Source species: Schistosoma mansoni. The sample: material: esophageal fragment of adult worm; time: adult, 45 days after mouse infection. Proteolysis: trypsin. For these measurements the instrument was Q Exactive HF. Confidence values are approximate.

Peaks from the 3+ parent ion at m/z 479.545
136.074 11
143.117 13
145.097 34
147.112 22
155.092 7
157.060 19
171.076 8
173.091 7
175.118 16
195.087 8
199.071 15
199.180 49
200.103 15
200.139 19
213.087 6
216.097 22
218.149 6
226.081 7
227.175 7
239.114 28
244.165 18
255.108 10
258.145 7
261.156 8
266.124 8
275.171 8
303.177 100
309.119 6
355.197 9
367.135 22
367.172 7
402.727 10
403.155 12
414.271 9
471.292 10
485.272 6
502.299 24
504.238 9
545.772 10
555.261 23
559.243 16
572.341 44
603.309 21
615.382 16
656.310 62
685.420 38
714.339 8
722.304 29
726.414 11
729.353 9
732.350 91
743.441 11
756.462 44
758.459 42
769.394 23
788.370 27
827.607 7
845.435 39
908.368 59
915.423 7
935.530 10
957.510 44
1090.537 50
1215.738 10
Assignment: TAENIGEYSHC[Carbamidomethyl]R, strong
Modified residues: carbamidomethylation on C11
Formula: C58H89N19O22S
Backbone bonds with an ion: 5 of 11
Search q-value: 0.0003
Neutral mass: 1435.613 Da
Order not fixed by the main ion series: T1-A2, E3-I5, G6-E7, S9-C11
Identified fragments:
m/z 175.118: y1 +R
m/z 559.243: y4 +SHC[Carbamidomethyl]
m/z 722.304: y5 +Y
m/z 908.368: y7 +GE
m/z 173.091: b2 +TA
m/z 145.097: a2
m/z 136.074: imm. Y
Probable co-eluting peptide: IIEVNDQK (2+), giving y1 147.112, b2 227.175, y2 275.171, y4 504.238, y5 603.309, y6 732.350, y7 845.435